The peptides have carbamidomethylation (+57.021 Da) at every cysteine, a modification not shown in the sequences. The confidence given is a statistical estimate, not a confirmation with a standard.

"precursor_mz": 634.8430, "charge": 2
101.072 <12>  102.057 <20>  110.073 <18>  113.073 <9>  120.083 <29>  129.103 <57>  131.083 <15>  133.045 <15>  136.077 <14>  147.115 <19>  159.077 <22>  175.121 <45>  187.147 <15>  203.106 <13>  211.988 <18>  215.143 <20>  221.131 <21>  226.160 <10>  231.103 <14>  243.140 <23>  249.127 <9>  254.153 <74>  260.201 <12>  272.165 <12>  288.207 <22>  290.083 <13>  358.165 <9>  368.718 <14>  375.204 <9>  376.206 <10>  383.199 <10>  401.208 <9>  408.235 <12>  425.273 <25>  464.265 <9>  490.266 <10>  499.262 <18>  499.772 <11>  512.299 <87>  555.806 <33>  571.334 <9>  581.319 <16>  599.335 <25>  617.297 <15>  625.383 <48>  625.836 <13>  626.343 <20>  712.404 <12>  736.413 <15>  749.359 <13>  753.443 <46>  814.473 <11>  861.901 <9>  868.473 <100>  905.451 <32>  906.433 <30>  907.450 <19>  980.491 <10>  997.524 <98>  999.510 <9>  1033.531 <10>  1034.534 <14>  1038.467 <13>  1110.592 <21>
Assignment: GTLEDQLSHLR - 0.99
Precursor error: +15.3 ppm | Matched intensity: 60% | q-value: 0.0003 | Protein match: Alpha-actinin-1 (ACTN1, P12814) | Species: Homo sapiens | Neutral mass: 1267.671 Da | Cleavage: one end was not made by the enzyme | Order not fixed by the main ion series: G1-T2
Matched peaks:
868.473: y7+
997.524: y8+
512.299: y4+
254.153: b3-H2O+
625.383: y5+
753.443: y6+
175.121: y1+
555.806: y9++
425.273: y3+
288.207: y2+
159.077: b2+
1110.592: y9+
102.057: E immonium
215.143: TL internal
499.262: y8++
110.073: H immonium
131.083: a2+
736.413: y6-NH3+
187.147: TL-CO internal
368.718: y6-NH3++
625.836: prec-H2O++
272.165: b3+
101.072: Q immonium
408.235: y3-NH3+
490.266: y8-H2O++
980.491: y8-NH3+
383.199: b4-H2O+
358.165: LED internal
401.208: b4+

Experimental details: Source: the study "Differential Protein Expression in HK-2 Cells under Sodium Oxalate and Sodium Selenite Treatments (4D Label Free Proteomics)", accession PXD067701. The sample material stems from Homo sapiens. The sample: strain: HK-2; material: cells. Digest: trypsin. Setup: Q Exactive, HCD.